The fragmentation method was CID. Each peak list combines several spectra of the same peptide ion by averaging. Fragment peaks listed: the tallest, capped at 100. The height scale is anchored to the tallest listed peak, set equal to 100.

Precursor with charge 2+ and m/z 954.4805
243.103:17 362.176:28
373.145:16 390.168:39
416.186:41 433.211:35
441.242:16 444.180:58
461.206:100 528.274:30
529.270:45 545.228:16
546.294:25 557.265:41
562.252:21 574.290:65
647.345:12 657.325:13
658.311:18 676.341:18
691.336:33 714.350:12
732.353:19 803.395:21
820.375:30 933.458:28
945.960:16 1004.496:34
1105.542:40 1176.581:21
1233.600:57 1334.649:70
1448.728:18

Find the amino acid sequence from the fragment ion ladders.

Precursor (2+) at m/z 954.4805: neutral mass 1906.946 Da.

y series | from C-terminus | start H2O + H+ (19.018):
y 441.242: +422.224 = residues not identified by this step
y 528.274: +87.032 = S
y 691.336: +163.062 = Y
y 820.375: +129.039 = E
y 933.458: +113.083 = L/I
y 1004.496: +71.038 = A
y 1105.542: +101.046 = T
y 1176.581: +71.039 = A
y 1233.600: +57.019 = G
y 1334.649: +101.049 = T
Beyond the last y ion, up to the whole peptide (MH+): 573.30 = residues not identified by this step

b ions read from the N-terminal end; the starting point is a proton (1.007):
b 243.103: +242.096 = a gap that fits N + Q (order open)
b 390.168: +147.065 = F
b 461.206: +71.038 = A
b 574.290: +113.084 = L/I
b 732.353: +158.063 = a gap that fits A + S, or G + T (order open)
b 803.395: +71.042 = A

Result: <242.096>FALTGATALEYS<422.224>, incomplete where a mass is shown. L is written for L/I.

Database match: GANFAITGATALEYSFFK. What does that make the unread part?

242.096: GAN, 242.102 by calculation
422.224: FFK, 422.232 by calculation
The whole peptide comes to 1906.947 Da, against 1906.946 measured.

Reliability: 99%
Annotation: 461.206 = b5, 1334.649 = y12, 574.290 = b6, 444.180 = b5-NH3, 1233.600 = y11, 557.265 = b6-NH3, 1105.542 = y9, 390.168 = b4, 433.211 = a5, 1004.496 = y8, 691.336 = y5, 528.274 = y4, 820.375 = y6, 933.458 = y7, 362.176 = a4, 546.294 = a6, 1176.581 = y10, 803.395 = b9, 732.353 = b8, 658.311 = b7-NH3, 243.103 = b3, 545.228 = internal YSFF, 373.145 = b4-NH3, 441.242 = y3, 945.960 = prec-NH3++, 657.325 = b7-H2O, 714.350 = b8-H2O